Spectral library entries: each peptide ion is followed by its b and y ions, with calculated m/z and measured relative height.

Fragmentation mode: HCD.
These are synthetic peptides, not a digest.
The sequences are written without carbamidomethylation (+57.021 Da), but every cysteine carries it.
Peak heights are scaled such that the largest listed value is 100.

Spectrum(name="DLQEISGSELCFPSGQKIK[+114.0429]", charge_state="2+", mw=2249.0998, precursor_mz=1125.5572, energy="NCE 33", mz=[229.118, 261.156, 357.177, 374.240, 486.219, 502.335, 599.304, 630.393, 646.345, 686.336, 687.415, 774.447, 871.500, 959.432, 1018.568, 1178.599, 1291.683, 1420.725, 1507.757, 1564.779, 1651.811], rel=[29, 28, 54, 17, 95, 30, 17, 4, 7, 7, 13, 7, 100, 4, 27, 22, 11, 3, 4, 9, 18], annotation=["b(2)", "y(1)", "b(3)", "y(2)", "b(4)", "y(3)", "b(5)", "y(4)", "y(10)(2+)", "b(6)", "y(5)", "y(6)", "y(7)", "b(9)", "y(8)", "y(9)", "y(10)", "y(11)", "y(12)", "y(13)", "y(14)"])

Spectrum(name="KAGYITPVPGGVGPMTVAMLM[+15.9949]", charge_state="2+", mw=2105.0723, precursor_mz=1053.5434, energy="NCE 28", mz=[166.053, 200.139, 279.137, 410.178, 420.224, 481.215, 533.308, 580.283, 599.335, 634.356, 647.861, 681.331, 713.382, 731.409, 763.905, 813.440, 830.477, 848.958, 909.424, 914.478, 927.530, 966.446, 971.020, 984.551, 1041.573, 1065.514, 1140.641, 1197.663, 1276.610, 1425.756, 1472.731, 1526.804, 1625.872], rel=[42, 2, 84, 37, 6, 34, 27, 7, 1, 45, 2, 6, 5, 2, 17, 21, 100, 80, 6, 29, 2, 16, 16, 3, 4, 2, 25, 12, 38, 3, 3, 2, 1], annotation=["y(1)", "b(2)", "y(2)", "y(3)", "b(4)", "y(4)", "b(5)", "y(5)", "b(13)(2+)", "b(6)", "b(14)(2+)", "y(6)", "b(15)(2+)", "b(7)", "b(16)(2+)", "b(17)(2+)", "b(8)", "b(18)(2+)", "y(8)", "b(19)(2+)", "b(9)", "y(9)", "b(20)(2+)", "b(10)", "b(11)", "y(10)", "b(12)", "b(13)", "y(13)", "b(15)", "y(15)", "b(16)", "b(17)"])

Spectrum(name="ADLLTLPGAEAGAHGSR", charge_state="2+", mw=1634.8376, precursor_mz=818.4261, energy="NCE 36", mz=[175.119, 187.071, 262.151, 300.155, 319.172, 413.239, 456.231, 505.244, 514.287, 527.268, 561.786, 584.290, 655.327, 784.370, 855.407, 912.428, 1009.481, 1122.565, 1223.613, 1336.697], rel=[3, 3, 1, 24, 4, 4, 4, 10, 6, 2, 1, 5, 12, 4, 3, 9, 100, 9, 11, 1], annotation=["y(1)", "b(2)", "y(2)", "b(3)", "y(3)", "b(4)", "y(4)", "y(11)(2+)", "b(5)", "y(5)", "y(12)(2+)", "y(6)", "y(7)", "y(8)", "y(9)", "y(10)", "y(11)", "y(12)", "y(13)", "y(14)"])